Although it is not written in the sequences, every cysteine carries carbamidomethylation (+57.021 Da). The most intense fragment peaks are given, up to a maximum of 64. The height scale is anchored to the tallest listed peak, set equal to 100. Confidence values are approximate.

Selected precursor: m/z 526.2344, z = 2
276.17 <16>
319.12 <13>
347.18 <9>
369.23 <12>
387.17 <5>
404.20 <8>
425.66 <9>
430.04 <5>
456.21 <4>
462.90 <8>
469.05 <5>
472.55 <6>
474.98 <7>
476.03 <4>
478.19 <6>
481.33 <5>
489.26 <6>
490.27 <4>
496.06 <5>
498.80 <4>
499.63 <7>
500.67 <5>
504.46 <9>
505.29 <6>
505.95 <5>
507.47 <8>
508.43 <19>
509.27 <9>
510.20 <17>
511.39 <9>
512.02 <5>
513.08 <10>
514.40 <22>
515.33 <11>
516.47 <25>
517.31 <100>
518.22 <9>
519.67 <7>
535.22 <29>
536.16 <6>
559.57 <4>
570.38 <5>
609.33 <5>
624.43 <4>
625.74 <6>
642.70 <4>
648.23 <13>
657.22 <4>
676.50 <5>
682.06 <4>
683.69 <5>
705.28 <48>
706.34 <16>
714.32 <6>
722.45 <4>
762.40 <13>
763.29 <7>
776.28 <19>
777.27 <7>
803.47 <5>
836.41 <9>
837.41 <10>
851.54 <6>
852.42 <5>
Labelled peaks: 276.17 y2; 478.19 y4; 535.22 y5; 648.23 y6; 705.28 y7; 347.18 b2; 404.20 b3; 776.28 b7; 319.12 a2; 517.31 prec-H2O^2; 536.16 y5 isotope; 706.34 y7 isotope; 777.27 b7 isotope
Peptide call: CWGLGSDTR (prob. 99%)
Modifications: only the fixed ones; Theoretical neutral mass: 1050.4553 Da; Share of listed intensity explained: 43%; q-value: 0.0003; Precursor neutral mass: 1050.454 Da

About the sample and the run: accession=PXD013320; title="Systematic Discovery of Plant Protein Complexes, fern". Origin (species): Ceratopteris richardii. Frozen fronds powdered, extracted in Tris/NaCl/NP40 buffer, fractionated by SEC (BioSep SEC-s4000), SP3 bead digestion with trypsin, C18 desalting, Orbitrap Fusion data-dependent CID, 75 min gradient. Experimental condition: run type: fraction series; material: frond extract; extract: native extract, size exclusion chromatography. Protein cleavage by trypsin. MS/MS acquired on Orbitrap Fusion. Fragments were measured at unit resolution, so match them within 0.5 m/z.